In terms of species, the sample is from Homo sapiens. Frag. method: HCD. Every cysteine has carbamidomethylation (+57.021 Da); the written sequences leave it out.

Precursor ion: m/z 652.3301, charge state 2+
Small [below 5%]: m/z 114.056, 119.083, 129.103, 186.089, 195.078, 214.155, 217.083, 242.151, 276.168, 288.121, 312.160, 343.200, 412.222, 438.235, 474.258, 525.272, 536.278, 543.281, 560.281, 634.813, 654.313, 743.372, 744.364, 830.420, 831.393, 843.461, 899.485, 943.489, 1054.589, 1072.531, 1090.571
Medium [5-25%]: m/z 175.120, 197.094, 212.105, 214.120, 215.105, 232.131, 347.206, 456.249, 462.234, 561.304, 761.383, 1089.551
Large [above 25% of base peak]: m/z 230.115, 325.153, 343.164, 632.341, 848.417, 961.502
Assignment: [+42.0106]-ATQLSEAVDATR, firm
Modifications: acetylation on the N-terminus; Mass error: +3.1 ppm; Explained intensity: 89%; Species: Homo sapiens
Assignments: {"175.120": "y1", "276.168": "y2", "347.206": "y3", "462.234": "y4", "561.304": "y5", "632.341": "y6", "761.383": "y7", "848.417": "y8", "961.502": "y9", "114.056": "b1", "215.105": "b2", "343.164": "b3", "456.249": "b4", "543.281": "b5", "744.364": "y7-17", "831.393": "y8-17", "943.489": "y9-18", "1072.531": "y10-17", "536.278": "y10-18^2+", "197.094": "b2-18", "325.153": "b3-18", "438.235": "b4-18", "525.272": "b5-18", "654.313": "b6-18", "212.105": "int. TQ-18", "214.155": "int. QL-28", "217.083": "int. SE", "230.115": "int. TQ", "242.151": "int. QL", "288.121": "int. SEA", "343.200": "int. TQL"}